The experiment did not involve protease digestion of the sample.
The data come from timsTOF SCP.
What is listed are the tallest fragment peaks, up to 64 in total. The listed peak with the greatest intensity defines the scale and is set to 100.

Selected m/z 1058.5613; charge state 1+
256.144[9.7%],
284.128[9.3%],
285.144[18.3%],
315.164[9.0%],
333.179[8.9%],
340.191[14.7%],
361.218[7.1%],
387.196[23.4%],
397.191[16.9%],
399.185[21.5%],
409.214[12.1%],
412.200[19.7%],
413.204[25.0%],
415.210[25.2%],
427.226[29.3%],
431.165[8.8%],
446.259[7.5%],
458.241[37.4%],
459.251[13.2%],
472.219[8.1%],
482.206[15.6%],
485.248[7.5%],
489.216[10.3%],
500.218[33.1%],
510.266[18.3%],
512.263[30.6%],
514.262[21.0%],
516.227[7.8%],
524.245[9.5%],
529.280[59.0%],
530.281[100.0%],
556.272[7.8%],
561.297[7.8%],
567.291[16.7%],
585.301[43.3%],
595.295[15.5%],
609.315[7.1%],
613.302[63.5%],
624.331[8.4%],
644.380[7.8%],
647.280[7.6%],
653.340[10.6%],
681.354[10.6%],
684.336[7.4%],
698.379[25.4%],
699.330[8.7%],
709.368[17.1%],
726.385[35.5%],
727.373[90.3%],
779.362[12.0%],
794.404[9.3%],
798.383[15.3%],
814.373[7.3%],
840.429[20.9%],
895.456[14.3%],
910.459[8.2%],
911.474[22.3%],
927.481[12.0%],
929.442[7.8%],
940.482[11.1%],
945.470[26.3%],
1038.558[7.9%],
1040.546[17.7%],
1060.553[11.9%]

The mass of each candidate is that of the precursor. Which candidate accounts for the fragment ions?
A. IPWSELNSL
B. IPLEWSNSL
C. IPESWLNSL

Option C: IPESWLNSL. How many b and y ions does each candidate match? 7 for A, 5 for B and 9 for C.

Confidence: 0.99
Peak labels: 613.302 b5; 585.301 a5; 726.385 b6; 500.218 internal PESW; 427.226 b4; 945.470 y8; 840.429 b7; 1040.546 precursor-H2O; 595.295 b5-H2O; 340.191 b3; 409.214 b4-H2O; 927.481 b8; 315.164 y3-H2O; 333.179 y3; 910.459 b8-NH3; 446.259 y4